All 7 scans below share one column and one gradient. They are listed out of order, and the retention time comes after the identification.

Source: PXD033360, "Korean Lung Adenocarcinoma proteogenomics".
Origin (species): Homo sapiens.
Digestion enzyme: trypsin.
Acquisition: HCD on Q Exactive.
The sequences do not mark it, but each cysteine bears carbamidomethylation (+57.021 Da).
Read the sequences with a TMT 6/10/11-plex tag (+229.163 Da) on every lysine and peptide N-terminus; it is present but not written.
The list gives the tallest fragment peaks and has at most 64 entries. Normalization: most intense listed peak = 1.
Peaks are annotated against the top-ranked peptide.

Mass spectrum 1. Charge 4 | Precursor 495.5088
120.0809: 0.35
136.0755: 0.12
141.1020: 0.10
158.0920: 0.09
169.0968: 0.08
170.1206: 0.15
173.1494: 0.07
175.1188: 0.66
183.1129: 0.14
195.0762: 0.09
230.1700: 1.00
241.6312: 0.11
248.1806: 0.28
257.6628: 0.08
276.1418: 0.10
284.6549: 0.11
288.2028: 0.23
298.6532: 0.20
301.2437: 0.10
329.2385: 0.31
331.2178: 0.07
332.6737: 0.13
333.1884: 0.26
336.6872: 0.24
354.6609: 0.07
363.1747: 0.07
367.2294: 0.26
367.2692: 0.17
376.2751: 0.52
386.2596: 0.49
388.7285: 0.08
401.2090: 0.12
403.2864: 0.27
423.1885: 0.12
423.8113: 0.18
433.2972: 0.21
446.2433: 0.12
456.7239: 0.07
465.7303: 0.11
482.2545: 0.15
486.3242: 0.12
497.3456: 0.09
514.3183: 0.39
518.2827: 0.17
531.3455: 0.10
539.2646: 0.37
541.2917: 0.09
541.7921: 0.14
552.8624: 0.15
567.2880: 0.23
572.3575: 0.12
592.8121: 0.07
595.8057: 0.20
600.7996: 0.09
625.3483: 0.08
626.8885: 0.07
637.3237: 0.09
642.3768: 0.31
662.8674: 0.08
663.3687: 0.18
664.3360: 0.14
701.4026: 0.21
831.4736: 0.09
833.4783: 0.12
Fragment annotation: 120.0809 -> immonium F | 158.0920 -> y1-NH3+ | 175.1188 -> y1+ | 230.1700 -> intact tag | 301.2437 -> a1+ | 329.2385 -> b1+ | 331.2178 -> y2+ | 336.6872 -> y5++ | 386.2596 -> b2+ | 401.2090 -> y6++ | 456.7239 -> y7-H2O++ | 465.7303 -> y7++ | 486.3242 -> a3+ | 514.3183 -> b3+ | 518.2827 -> y4-NH3+ | 539.2646 -> y8++ | 595.8057 -> y9++ | 625.3483 -> b4-NH3+ | 642.3768 -> b4+
Rank 1: VGQQM[Oxidation]IFEEHGFRR
Certainty: high, 99%
RT (min): 110.8

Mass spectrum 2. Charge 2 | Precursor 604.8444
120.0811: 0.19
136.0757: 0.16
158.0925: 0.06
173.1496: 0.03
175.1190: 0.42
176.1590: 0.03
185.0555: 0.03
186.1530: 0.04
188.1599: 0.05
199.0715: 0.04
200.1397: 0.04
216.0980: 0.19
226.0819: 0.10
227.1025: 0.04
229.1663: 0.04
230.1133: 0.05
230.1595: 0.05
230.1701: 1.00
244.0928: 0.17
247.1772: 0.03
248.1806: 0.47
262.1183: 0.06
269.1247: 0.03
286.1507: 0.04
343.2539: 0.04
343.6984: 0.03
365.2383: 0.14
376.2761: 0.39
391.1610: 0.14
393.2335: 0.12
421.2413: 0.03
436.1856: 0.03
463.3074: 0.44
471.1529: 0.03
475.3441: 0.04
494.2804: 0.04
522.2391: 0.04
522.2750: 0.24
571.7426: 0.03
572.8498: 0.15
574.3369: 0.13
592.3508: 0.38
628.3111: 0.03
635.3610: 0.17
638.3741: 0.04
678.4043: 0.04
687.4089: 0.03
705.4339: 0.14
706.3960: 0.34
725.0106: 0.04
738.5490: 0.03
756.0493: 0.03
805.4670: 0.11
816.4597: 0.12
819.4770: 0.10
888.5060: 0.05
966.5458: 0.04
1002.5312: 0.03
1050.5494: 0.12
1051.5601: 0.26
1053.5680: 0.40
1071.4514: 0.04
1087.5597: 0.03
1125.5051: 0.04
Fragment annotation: 136.0757 -> immonium Y | 158.0925 -> y1-NH3+ | 175.1190 -> y1+ | 230.1701 -> intact tag | 286.1507 -> y2-NH3+ | 365.2383 -> a1+ | 393.2335 -> b1+ | 494.2804 -> a2+ | 522.2750 -> b2+ | 574.3369 -> y5+ | 635.3610 -> b3+ | 678.4043 -> a4+ | 687.4089 -> y6+ | 706.3960 -> b4+ | 805.4670 -> b5+ | 816.4597 -> y7+ | 888.5060 -> b6-H2O+
Rank 1: YQ[Deamidated]LAVTQR
Certainty: high, 99%
RT (min): 119.8

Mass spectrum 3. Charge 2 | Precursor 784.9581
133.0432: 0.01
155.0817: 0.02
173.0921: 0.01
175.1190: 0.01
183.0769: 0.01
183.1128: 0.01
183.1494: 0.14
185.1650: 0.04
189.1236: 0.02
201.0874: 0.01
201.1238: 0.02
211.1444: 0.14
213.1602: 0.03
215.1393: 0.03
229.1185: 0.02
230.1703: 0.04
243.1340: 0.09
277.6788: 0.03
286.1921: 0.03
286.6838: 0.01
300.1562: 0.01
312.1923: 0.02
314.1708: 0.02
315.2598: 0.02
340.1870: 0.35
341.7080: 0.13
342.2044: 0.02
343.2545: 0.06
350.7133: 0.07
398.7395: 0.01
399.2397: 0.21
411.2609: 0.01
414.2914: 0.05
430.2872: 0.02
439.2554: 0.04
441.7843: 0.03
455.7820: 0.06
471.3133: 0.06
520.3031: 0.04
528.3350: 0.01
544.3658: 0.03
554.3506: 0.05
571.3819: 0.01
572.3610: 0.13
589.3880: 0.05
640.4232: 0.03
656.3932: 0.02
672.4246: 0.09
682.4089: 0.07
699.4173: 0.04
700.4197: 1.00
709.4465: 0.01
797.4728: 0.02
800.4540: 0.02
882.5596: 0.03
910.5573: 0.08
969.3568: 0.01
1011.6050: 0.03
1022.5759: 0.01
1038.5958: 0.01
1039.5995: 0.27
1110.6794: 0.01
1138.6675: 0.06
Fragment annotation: 173.0921 -> internal EA-CO | 183.0769 -> internal EA-H2O | 183.1494 -> internal PL-CO | 185.1650 -> internal VL-CO | 189.1236 -> y2+ | 201.0874 -> internal EA | 201.1238 -> internal EV-CO | 211.1444 -> internal PL | 213.1602 -> internal VL | 215.1393 -> internal LE-CO | 229.1185 -> internal EV | 230.1703 -> intact tag | 243.1340 -> internal LE | 300.1562 -> y3-H2O+ | 314.1708 -> internal LEA | 315.2598 -> a1+ | 340.1870 -> internal PLE | 342.2044 -> internal LEV | 343.2545 -> b1+ | 414.2914 -> b2+ | 439.2554 -> internal PLEV | 471.3133 -> b3+ | 544.3658 -> a4+ | 554.3506 -> b4-H2O+ | 572.3610 -> b4+ | 672.4246 -> a5+ | 682.4089 -> b5-H2O+ | 700.4197 -> b5+ | 797.4728 -> b6+ | 882.5596 -> a7+ | 910.5573 -> b7+ | 1011.6050 -> a8+ | 1022.5759 -> b8-NH3+ | 1039.5995 -> b8+ | 1110.6794 -> a9+ | 1138.6675 -> b9+
Rank 1: LAGTQPLEVLEAV
Certainty: high, 99%
RT (min): 180.4

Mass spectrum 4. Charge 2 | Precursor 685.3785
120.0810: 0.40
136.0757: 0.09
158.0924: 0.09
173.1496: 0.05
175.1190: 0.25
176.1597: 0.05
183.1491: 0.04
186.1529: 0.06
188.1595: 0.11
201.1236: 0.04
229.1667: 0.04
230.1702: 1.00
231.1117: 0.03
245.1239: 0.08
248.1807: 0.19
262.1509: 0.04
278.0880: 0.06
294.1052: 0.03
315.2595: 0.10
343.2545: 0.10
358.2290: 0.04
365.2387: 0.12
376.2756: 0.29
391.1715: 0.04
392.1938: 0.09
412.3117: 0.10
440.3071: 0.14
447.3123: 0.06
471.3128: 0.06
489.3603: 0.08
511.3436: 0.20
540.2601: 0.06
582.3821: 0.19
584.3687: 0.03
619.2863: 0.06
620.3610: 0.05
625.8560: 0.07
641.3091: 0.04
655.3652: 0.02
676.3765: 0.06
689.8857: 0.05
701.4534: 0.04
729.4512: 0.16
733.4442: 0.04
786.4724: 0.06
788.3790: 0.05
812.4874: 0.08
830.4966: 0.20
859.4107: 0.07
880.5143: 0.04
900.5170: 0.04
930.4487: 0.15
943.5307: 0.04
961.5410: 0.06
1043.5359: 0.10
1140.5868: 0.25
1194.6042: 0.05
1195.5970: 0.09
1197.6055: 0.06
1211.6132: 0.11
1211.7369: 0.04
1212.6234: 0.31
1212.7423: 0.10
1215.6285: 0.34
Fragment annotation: 120.0810 -> immonium F | 158.0924 -> y1-NH3+ | 175.1190 -> y1+ | 230.1702 -> intact tag | 245.1239 -> y2-NH3+ | 262.1509 -> y2+ | 392.1938 -> y3-NH3+ | 412.3117 -> a2+ | 440.3071 -> b2+ | 511.3436 -> b3+ | 540.2601 -> y4+ | 582.3821 -> b4+ | 641.3091 -> y5+ | 676.3765 -> prec-H2O++ | 701.4534 -> a5+ | 729.4512 -> b5+ | 788.3790 -> y6+ | 812.4874 -> b6-H2O+ | 830.4966 -> b6+ | 859.4107 -> y7+ | 930.4487 -> y8+ | 943.5307 -> b7-H2O+ | 961.5410 -> b7+ | 1043.5359 -> y9+
Rank 1: PLAAFTMFSR
Certainty: high, 99%
RT (min): 171.6

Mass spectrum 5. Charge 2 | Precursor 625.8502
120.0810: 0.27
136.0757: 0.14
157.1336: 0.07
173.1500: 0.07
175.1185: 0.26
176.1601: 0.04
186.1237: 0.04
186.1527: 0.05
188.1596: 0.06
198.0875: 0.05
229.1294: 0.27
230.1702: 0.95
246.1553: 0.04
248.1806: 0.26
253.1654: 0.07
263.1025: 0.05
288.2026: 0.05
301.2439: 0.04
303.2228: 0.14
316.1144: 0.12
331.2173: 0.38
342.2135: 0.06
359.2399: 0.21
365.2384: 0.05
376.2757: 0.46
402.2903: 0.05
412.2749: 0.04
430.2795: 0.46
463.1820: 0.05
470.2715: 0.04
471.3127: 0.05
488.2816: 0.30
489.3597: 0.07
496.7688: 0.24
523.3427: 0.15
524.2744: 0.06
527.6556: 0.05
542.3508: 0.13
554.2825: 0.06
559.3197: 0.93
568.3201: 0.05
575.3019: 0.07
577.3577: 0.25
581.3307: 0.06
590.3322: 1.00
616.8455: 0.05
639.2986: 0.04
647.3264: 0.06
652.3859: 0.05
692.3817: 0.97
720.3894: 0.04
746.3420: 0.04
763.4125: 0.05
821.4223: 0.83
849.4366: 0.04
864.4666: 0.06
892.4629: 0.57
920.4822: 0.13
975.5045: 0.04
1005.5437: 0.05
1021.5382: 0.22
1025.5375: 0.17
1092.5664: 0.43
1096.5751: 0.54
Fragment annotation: 120.0810 -> immonium F | 229.1294 -> y2-NH3+ | 230.1702 -> intact tag | 246.1553 -> y2+ | 263.1025 -> internal FD | 303.2228 -> a1+ | 316.1144 -> internal DEA | 331.2173 -> b1+ | 342.2135 -> y3-NH3+ | 359.2399 -> y3+ | 402.2903 -> a2+ | 412.2749 -> b2-H2O+ | 463.1820 -> internal FDEA | 470.2715 -> internal EAIR | 559.3197 -> y5+ | 577.3577 -> b3+ | 581.3307 -> b8++ | 616.8455 -> prec-H2O++ | 692.3817 -> b4+ | 821.4223 -> b5+ | 864.4666 -> a6+ | 892.4629 -> b6+ | 920.4822 -> y8+ | 1005.5437 -> b7+
Rank 1: TVFDEAIRA
Certainty: high, 99%
RT (min): 146.1

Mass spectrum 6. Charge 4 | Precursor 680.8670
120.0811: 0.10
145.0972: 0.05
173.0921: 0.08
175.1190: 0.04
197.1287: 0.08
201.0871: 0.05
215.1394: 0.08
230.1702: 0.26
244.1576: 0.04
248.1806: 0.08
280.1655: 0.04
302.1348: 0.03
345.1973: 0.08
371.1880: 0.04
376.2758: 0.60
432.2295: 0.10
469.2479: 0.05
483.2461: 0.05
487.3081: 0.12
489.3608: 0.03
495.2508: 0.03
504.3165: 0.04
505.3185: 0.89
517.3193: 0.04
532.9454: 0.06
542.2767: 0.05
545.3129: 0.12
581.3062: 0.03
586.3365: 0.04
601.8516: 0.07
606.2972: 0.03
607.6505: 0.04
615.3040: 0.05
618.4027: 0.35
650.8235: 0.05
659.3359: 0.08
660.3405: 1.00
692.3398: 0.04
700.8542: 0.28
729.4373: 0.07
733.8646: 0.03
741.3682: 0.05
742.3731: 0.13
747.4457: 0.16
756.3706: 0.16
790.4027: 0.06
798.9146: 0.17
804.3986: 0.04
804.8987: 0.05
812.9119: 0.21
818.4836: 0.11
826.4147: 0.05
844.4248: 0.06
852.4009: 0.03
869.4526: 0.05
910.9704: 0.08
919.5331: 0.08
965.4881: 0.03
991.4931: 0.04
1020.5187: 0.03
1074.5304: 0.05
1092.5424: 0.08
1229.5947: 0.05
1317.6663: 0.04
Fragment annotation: 120.0811 -> immonium F | 145.0972 -> internal TA-CO | 173.0921 -> internal TA | 197.1287 -> internal LT-H2O | 201.0871 -> internal AE | 215.1394 -> internal LT | 230.1702 -> intact tag | 244.1576 -> y2-H2O++ | 302.1348 -> internal TAE | 345.1973 -> b1+ | 376.2758 -> y1+ | 432.2295 -> b2+ | 487.3081 -> y2-H2O+ | 505.3185 -> y2+ | 517.3193 -> a3+ | 545.3129 -> b3+ | 606.2972 -> b9-H2O++ | 615.3040 -> b9++ | 618.4027 -> y3+ | 650.8235 -> b10++ | 660.3405 -> b4+ | 729.4373 -> y4-H2O+ | 747.4457 -> y4+ | 818.4836 -> y5+ | 826.4147 -> b6-H2O+ | 844.4248 -> b6+ | 919.5331 -> y6+ | 991.4931 -> b7+ | 1074.5304 -> b8-H2O+ | 1092.5424 -> b8+ | 1229.5947 -> b9+
Rank 1: DSLDPSFTHAM[Oxidation]QLLTAEIEK
Certainty: fairly high, 90%
RT (min): 152.5

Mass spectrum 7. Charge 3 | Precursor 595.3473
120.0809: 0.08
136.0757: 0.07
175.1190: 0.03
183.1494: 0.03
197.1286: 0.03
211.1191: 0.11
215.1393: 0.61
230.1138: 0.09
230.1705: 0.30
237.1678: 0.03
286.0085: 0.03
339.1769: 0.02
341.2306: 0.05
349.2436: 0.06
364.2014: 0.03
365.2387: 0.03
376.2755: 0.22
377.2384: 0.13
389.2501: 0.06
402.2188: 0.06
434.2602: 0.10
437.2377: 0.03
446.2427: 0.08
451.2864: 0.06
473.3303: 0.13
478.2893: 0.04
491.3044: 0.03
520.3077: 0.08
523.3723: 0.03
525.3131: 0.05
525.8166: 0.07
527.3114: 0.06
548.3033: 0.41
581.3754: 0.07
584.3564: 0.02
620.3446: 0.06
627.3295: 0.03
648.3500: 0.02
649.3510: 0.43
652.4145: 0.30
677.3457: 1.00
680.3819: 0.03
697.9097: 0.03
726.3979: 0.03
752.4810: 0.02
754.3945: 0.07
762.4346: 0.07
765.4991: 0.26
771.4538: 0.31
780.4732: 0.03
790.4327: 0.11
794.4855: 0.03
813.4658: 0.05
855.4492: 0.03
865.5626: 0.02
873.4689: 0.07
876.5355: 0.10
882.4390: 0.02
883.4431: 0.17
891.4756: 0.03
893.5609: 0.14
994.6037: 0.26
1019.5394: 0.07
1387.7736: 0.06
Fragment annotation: 120.0809 -> immonium F | 197.1286 -> y2-H2O+ | 215.1393 -> y2+ | 230.1138 -> internal TQ | 230.1705 -> intact tag | 341.2306 -> internal LAR | 349.2436 -> a1+ | 377.2384 -> b1+ | 434.2602 -> b2+ | 520.3077 -> a3+ | 548.3033 -> b3+ | 581.3754 -> y5+ | 649.3510 -> a4+ | 652.4145 -> y6+ | 677.3457 -> b4+ | 680.3819 -> b10++ | 762.4346 -> a5+ | 765.4991 -> y7+ | 790.4327 -> b5+ | 873.4689 -> b6-H2O+ | 876.5355 -> y8-NH3+ | 891.4756 -> b6+ | 893.5609 -> y8+ | 994.6037 -> y9+ | 1019.5394 -> b7+
Rank 1: FGNEITQLARPLPV
Certainty: high, 99%
RT (min): 167.6